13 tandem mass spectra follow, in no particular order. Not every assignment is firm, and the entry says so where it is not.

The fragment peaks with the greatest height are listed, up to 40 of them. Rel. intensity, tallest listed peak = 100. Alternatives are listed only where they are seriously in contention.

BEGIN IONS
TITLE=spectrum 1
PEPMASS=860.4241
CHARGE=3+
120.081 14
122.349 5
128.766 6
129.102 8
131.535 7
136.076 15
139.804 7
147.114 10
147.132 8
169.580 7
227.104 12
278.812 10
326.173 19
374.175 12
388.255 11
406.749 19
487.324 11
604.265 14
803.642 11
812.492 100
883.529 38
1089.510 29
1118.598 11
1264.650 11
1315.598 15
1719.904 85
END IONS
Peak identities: 147.114 y1+ +K, 388.255 y3+ +QI, 487.324 y4+ +V, 812.492 y7+ +PLD, 406.749 y7++, 883.529 y8+ +A, 1264.650 y11+ +FSM[+15.9949], 1089.510 b9+, 1315.598 b11+ +PE, 129.102 y1-H2O+, 227.104 int. EP, 326.173 int. PLD, 374.175 int. PEF, 604.265 int. PLDDY, 120.081 Imm-F, 136.076 Imm-Y
Call: VKEEPLDDYPEFSM[+15.9949]APLDVQIK
Conf.: strong
Molecular formula: C116H179N25O39S
Calculated mass: 2578.2513 Da
Mass error: -0.3 ppm
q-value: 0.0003
From protein: U1 small nuclear ribonucleoprotein 70 kDa (LOC113508865, A0A7E5X5P6)
Precursor neutral mass: 2578.250 Da

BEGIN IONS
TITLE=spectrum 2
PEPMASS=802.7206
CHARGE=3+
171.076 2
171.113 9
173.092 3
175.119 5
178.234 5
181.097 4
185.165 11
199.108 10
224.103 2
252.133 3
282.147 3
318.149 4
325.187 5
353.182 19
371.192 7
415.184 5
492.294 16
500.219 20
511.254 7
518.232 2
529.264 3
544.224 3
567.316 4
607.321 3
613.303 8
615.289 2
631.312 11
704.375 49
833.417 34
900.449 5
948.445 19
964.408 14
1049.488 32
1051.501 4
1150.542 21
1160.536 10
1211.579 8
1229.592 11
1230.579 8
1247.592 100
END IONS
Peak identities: 175.119 y1+ +R, 492.294 y4+ +FVA, 607.321 y5+ +D, 704.375 y6+ +P, 833.417 y7+ +E, 948.445 y8+ +D, 1049.488 y9+ +T, 1150.542 y10+ +T, 1247.592 y11+ +P, 371.192 b4+, 518.232 b5+ +M[+15.9949], 631.312 b6+ +L, 900.449 b9+ +PTA, 1229.592 y11-H2O+, 1230.579 y11-NH3+, 615.289 y11-H2O++, 353.182 b4-H2O+, 500.219 b5-H2O+, 567.316 b6-CH4SO+, 613.303 b6-H2O+, 173.092 a2+, 171.113 int. GL, 181.097 int. PT-H2O, 199.108 int. PT, 318.149 int. GLM[+15.9949], 415.184 int. PTTD, 529.264 int. PTATSA, 544.224 int. PTTDE
Call: EAGLM[+15.9949]LPTATSAPTTDEPDFVAR
Conf.: very strong
Molecular formula: C103H164N26O38S
Calculated mass: 2405.1421 Da
Mass error: -0.9 ppm
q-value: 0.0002
From protein: CLIP-associating protein isoform X1 (LOC113500354, A0A7E5W8E6)
Precursor neutral mass: 2405.140 Da

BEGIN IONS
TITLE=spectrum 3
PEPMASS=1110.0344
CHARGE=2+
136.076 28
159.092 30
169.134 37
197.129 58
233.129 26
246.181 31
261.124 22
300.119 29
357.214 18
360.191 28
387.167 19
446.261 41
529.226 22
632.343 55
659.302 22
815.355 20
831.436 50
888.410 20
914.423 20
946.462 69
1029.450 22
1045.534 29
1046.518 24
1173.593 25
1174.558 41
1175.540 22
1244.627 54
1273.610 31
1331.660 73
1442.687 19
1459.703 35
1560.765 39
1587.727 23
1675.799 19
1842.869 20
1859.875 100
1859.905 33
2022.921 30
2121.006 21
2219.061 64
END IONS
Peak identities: 246.181 y2+ +VK, 446.261 y4+ +AE, 632.343 y5+ +W, 831.436 y7+ +AQ, 946.462 y8+ +D, 1045.534 y9+ +V, 1173.593 y10+ +Q, 1244.627 y11+ +A, 1331.660 y12+ +S, 1560.765 y14+ +TQ, 1675.799 y15+ +D, 1859.875 y17+ +PS, 197.129 b2+ +VP, 360.191 b3+ +Y, 659.302 b6+ +PSD, 888.410 b8+ +TQ, 1273.610 b12+, 1587.727 b15+ +DAQ, 357.214 y3-H2O+, 1442.687 y13-NH3+, 1029.450 b10-NH3+, 169.134 a2+, 2219.061 precursor+, 233.129 int. PY-CO, 261.124 int. PY, 300.119 int. PSD, 387.167 int. WAE, 529.226 int. PSDTQ, 136.076 Imm-Y, 159.092 Imm-W
Call: VPYPSDTQSAQVDAQWAEVK
Conf.: very strong
Molecular formula: C98H147N25O34
Calculated mass: 2218.0542 Da
Mass error: +0.0 ppm
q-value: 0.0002
From protein: ATP synthase subunit d, mitochondrial (LOC113498054, A0A7E5W0A6)
Precursor neutral mass: 2218.054 Da

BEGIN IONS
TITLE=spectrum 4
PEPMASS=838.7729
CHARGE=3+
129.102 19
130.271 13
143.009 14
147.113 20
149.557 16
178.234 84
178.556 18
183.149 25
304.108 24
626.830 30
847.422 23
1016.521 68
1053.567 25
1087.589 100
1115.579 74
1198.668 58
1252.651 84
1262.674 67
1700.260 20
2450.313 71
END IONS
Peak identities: 147.113 y1+ +K, 1262.674 y12+, 1016.521 b8+, 1115.579 b9+ +V, 1252.651 b10+ +H, 626.830 b10++, 129.102 y1-H2O+, 1198.668 y12-CH4SO+, 1087.589 a9+
Call: IFREELNNVHPISSGLETM[+15.9949]ALK
Conf.: weak
Precursor neutral mass: 2513.297 Da

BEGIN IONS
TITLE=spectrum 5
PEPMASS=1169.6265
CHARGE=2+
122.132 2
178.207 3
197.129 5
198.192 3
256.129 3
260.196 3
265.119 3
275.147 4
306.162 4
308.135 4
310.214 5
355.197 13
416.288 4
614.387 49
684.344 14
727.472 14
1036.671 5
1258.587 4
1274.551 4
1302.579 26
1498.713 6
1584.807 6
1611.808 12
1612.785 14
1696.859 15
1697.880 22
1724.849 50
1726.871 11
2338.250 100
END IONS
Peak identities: 260.196 y2+ +LK, 416.288 y4+ +GV, 614.387 y6+ +PT, 727.472 y7+ +L, 1036.671 y10+ +PVI, 684.344 b6+, 1302.579 b12+, 1498.713 b14+ +PV, 1611.808 b15+ +I, 1724.849 b16+ +L, 2338.250 precursor+, 197.129 int. PV, 256.129 int. GTP, 310.214 int. PVI, 355.197 int. GTPV
Call: LRGNQDAEEMGTPVILPTGVLK
Conf.: strong
Molecular formula: C101H172N28O33S
Calculated mass: 2337.2362 Da
Mass error: +0.9 ppm
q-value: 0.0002
From protein: Nuclear pore complex protein Nup153 (LOC113506133, A0A7E5WVF1)
Precursor neutral mass: 2337.238 Da

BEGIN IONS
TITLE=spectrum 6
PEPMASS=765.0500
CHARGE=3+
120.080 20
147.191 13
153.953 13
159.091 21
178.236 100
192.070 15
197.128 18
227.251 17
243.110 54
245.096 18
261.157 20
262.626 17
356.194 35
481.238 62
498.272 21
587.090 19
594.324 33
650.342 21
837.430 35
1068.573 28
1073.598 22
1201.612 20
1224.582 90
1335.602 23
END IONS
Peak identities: 261.157 y2+ +NK, 481.238 y4+ +GY, 594.324 y5+ +L, 837.430 y7+ +GW, 1224.582 y11+, 243.110 b2+ +NQ, 356.194 b3+ +L, 498.272 b5+ +AA, 1335.602 y12-NH3+, 159.091 Imm-W
Call: NQLAASSVAVQGSGWGWLGYNK
Conf.: strong
Molecular formula: C103H153N29O31
Calculated mass: 2292.1287 Da
Mass error: -0.2 ppm
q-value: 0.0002
From protein: Superoxide dismutase (LOC113508859, A0A7E5X3N0)
Precursor neutral mass: 2292.128 Da

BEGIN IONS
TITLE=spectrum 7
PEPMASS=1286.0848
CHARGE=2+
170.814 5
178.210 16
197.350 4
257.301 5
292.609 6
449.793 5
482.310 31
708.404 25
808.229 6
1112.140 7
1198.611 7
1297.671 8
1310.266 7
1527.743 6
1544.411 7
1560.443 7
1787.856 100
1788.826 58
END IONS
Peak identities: 482.310 y4+, 708.404 y6+ +PE, 1198.611 y10+, 1297.671 y11+ +V, 1527.743 y13+ +DD, 1787.856 y15+ +PY
Call: TAMETSYPYDDVYAQQPEPPIR
Conf.: strong
Molecular formula: C114H167N27O39S
Calculated mass: 2570.1635 Da
Mass error: -3.3 ppm
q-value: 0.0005
From protein: KH domain-containing, RNA-binding, signal transduction-associated protein 2-like (LOC113494380, A0A7E5VJN4)
Precursor neutral mass: 2570.155 Da

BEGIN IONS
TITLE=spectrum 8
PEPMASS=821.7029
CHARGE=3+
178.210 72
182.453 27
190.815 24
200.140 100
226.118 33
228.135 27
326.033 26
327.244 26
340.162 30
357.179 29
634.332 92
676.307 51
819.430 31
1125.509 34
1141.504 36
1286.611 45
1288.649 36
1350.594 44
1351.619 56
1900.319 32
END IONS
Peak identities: 634.332 y5+, 1125.509 y9+, 1350.594 y11+ +PQ, 228.135 b2+ +NI, 357.179 b3+ +E, 1286.611 y11-CH4SO+, 200.140 a2+, 340.162 int. PQN
Call: NIEFDSYMIPQNEM[+15.9949]TPTNFR
Conf.: strong
Molecular formula: C107H159N27O36S2
Calculated mass: 2462.0882 Da
Mass error: -0.6 ppm
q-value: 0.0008
Precursor neutral mass: 2462.087 Da

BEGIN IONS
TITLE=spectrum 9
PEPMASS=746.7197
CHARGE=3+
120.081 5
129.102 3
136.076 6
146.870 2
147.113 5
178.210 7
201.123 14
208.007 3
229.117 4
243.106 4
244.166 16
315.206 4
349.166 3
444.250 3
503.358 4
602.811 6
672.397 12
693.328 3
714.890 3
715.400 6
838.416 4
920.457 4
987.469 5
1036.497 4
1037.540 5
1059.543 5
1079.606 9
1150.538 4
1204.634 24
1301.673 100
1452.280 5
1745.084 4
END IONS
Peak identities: 147.113 y1+ +K, 244.166 y2+ +P, 315.206 y3+ +A, 444.250 y4+ +E, 715.400 y7+ +TAV, 1204.634 y12+, 602.811 y12++, 1301.673 y13+ +P, 838.416 b7+, 129.102 y1-H2O+, 693.328 b6-NH3+, 920.457 b8-NH3+, 201.123 int. VE-CO, 229.117 int. VE, 120.081 Imm-F, 136.076 Imm-Y
Call: LFTQGYQVPPGATYTAVEAPK
Conf.: strong
Molecular formula: C104H156N24O31
Calculated mass: 2237.1368 Da
Mass error: +0.2 ppm
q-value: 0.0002
From protein: Complex I-49kD (LOC113502730, A0A7E5WJ80)
Precursor neutral mass: 2237.137 Da

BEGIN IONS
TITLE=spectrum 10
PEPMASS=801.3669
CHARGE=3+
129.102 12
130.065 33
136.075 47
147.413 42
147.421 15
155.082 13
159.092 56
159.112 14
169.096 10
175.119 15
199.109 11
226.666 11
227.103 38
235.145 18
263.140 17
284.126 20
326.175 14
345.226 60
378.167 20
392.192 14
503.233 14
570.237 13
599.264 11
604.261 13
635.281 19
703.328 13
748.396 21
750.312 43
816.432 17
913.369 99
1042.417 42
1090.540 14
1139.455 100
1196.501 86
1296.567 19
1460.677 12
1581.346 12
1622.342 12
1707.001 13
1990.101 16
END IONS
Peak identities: 392.192 y3+ +MNK, 635.281 y5+ +DQ, 750.312 y6+ +D, 913.369 y7+ +Y, 1042.417 y8+ +E, 1139.455 y9+ +P, 570.237 y9++, 1196.501 y10+ +G, 263.140 b2+ +VY, 378.167 b3+ +D, 129.102 y1-H2O+, 503.233 y4-NH3+, 703.328 b6-H2O+, 235.145 a2+, 155.082 int. GP, 199.109 int. PE-CO, 227.103 int. PE, 284.126 int. GPE, 136.075 Imm-Y, 159.092 Imm-W
Call: VYDLETLWSVGPEYDDQMNK
Conf.: strong
Molecular formula: C107H156N24O37S
Calculated mass: 2401.0784 Da
Mass error: +0.2 ppm
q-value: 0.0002
From protein: Mitochondrial assembly of ribosomal large subunit protein 1 (LOC113501098, A0A7E5WB71)
Precursor neutral mass: 2401.079 Da

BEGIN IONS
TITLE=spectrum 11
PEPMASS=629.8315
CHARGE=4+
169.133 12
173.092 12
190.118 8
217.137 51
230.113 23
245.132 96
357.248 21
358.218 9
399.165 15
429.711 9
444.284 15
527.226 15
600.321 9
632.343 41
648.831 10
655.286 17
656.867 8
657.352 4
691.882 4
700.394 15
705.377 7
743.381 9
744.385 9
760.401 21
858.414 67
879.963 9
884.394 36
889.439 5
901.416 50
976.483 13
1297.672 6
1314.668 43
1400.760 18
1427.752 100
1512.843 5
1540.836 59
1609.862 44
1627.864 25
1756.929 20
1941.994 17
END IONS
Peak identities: 357.248 y3+ +PLK, 444.284 y4+ +S, 632.343 y6+ +GM, 760.401 y7+ +Q, 889.439 y8+ +E, 976.483 y9+ +S, 1314.668 b11+, 1427.752 b12+ +L, 1540.836 b13+ +L, 1627.864 b14+ +S, 1756.929 b15+ +E, 1941.994 b17+ +QG, 743.381 y7-NH3+, 648.831 b11-H2O++, 705.377 b12-H2O++, 1609.862 b14-H2O+, 1512.843 a13+
Call: IDLRDDRETLSLLSEQGMSPLK
Conf.: strong
Molecular formula: C106H182N30O38S
Calculated mass: 2515.2952 Da
Mass error: +0.7 ppm
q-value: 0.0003
From protein: Ras-related C3 botulinum toxin substrate 1 (LOC118269867, A0A2H1VTX6)
Precursor neutral mass: 2515.297 Da

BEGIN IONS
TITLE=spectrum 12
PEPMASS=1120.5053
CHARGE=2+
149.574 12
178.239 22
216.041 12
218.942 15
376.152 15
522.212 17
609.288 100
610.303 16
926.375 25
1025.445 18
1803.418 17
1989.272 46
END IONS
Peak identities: 609.288 y5+, 926.375 y8+ +SDD, 376.152 int. LM[+15.9949]D
Call: AALM[+15.9949]DGGNVDLQLSDDPYDSK
Conf.: weak
Precursor neutral mass: 2238.996 Da

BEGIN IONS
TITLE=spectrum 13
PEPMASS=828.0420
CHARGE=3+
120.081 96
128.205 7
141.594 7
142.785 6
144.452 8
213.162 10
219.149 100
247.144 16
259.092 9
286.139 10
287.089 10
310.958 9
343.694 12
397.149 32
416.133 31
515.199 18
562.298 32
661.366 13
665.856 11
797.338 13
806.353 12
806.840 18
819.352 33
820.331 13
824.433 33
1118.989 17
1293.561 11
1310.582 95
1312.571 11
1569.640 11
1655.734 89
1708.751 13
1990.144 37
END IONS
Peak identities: 562.298 y5+, 661.366 y6+ +V, 824.433 y7+ +Y, 1310.582 y11+, 1569.640 y14+ +SGD, 247.144 b2+ +FV, 1293.561 y11-NH3+, 219.149 a2+, 286.139 int. DGL, 397.149 int. HSGD, 120.081 Imm-F
Call: FVDGLMIHSGDPC[+57.0215]NDYVNTATR
Conf.: strong
Molecular formula: C105H160N30O36S2
Calculated mass: 2481.1053 Da
Mass error: -0.5 ppm
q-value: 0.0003
Precursor neutral mass: 2481.104 Da

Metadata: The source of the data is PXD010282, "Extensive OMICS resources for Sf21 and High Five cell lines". Organisms in this study: Spodoptera frugiperda and Trichoplusia ni. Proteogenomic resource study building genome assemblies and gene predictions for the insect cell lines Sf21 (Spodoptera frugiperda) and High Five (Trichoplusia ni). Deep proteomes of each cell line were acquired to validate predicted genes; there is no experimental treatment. Proteolytic enzyme: trypsin. Fragments with a clear isotope pattern were recalculated as singly charged ions.